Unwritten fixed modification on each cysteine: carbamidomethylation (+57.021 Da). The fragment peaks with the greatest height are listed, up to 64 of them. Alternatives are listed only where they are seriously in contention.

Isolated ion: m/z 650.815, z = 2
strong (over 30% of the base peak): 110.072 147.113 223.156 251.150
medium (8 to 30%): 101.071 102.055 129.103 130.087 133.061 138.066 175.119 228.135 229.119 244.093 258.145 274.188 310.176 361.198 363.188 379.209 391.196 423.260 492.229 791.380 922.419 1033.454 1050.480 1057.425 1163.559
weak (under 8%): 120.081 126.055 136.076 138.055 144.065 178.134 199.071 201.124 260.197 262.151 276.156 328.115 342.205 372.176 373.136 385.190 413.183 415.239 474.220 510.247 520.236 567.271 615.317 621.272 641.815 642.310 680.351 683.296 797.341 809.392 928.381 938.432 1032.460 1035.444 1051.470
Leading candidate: HLQMGLEESEK
Chance of being right: 0.99
Theoretical neutral mass: 1299.6129 Da; Backbone bonds with an ion: 10 of 10; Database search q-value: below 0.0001; Residues whose order the peaks leave open: none
Peak labels:
* 147.113 = y1
* 276.156 = y2
* 363.188 = y3
* 492.229 = y4
* 621.272 = y5
* 791.380 = y7
* 922.419 = y8
* 1050.480 = y9
* 1163.559 = y10
* 251.150 = b2
* 379.209 = b3
* 510.247 = b4
* 567.271 = b5
* 680.351 = b6
* 809.392 = b7
* 938.432 = b8
* 129.103 = y1-H2O
* 130.087 = y1-NH3
* 258.145 = y2-H2O
* 474.220 = y4-H2O
* 1032.460 = y9-H2O
* 1033.454 = y9-NH3
* 361.198 = b3-H2O
* 223.156 = a2
* 641.815 = precursor-H2O++
* 372.176 = LEE internal
* 101.071 = Q immonium
* 102.055 = E immonium
* 110.072 = H immonium
Likely also present: DQEMNYEESR (2+), giving y1 175.119, b2 244.093, y2 262.151, b3 373.136, y3 391.196, y4 520.236, y5 683.296, y6 797.341, y7 928.381, y8 1057.425

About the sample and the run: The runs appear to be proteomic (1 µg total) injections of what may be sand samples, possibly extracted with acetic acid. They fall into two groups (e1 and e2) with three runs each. Digestion protease: trypsin. Ion dissociation was performed by HCD.